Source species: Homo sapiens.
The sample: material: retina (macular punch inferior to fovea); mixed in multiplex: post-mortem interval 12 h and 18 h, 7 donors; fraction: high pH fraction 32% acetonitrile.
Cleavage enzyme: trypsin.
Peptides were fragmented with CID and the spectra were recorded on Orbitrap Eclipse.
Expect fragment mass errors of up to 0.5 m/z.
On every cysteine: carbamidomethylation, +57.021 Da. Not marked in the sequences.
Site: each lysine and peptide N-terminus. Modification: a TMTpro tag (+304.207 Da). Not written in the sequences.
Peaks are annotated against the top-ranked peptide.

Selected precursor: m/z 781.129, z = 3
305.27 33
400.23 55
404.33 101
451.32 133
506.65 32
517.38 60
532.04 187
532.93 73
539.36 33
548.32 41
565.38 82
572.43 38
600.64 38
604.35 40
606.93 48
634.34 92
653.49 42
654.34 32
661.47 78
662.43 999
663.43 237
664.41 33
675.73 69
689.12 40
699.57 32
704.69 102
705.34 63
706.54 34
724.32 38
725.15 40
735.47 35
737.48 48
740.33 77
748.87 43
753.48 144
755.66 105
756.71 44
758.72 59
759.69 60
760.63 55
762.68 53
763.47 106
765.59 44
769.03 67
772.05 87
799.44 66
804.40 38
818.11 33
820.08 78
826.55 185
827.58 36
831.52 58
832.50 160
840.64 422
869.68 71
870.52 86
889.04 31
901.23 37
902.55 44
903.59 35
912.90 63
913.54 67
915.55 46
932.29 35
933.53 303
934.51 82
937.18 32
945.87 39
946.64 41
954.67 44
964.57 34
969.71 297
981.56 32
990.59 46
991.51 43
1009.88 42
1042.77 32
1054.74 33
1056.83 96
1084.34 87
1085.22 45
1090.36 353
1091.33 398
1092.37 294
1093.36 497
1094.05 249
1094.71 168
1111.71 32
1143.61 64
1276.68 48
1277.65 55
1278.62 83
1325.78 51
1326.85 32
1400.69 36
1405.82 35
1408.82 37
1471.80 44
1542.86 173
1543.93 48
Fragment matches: 404.33 (b1); 451.32 (y1); 517.38 (b2); 548.32 (y2-NH3); 565.38 (y2); 572.43 (b8^2); 604.35 (b3); 662.43 (y3); 663.43 (y3 iso1); 704.69 (y10^2); 755.66 (y11^2); 772.05 (b12^2); 799.44 (y4); 820.08 (y12^2); 832.50 (b5); 840.64 (b13^2); 869.68 (y13^2); 870.52 (y5); 889.04 (b14^2); 915.55 (b6-H2O); 933.53 (b6); 934.51 (b6 iso1); 969.71 (y15^2); 981.56 (y6-NH3); 1094.71 (y7-NH3); 1111.71 (y7); 1143.61 (b8); 1325.78 (b10-H2O); 1326.85 (b10-H2O iso1); 1408.82 (y10); 1471.80 (b11); 1542.86 (b12); 1543.93 (b12 iso1)
Possible sequences: {"VLSVETPLSIQAHPNK": 0.99}
PTMs: only the fixed ones; Formula: C93[13C]14H179N23[15N]4O30; Cleavages seen: 13 of 15; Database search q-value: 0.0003; Precursor neutral mass: 2340.365 Da; Order not shown by the fragments: P7-L8, I10-Q11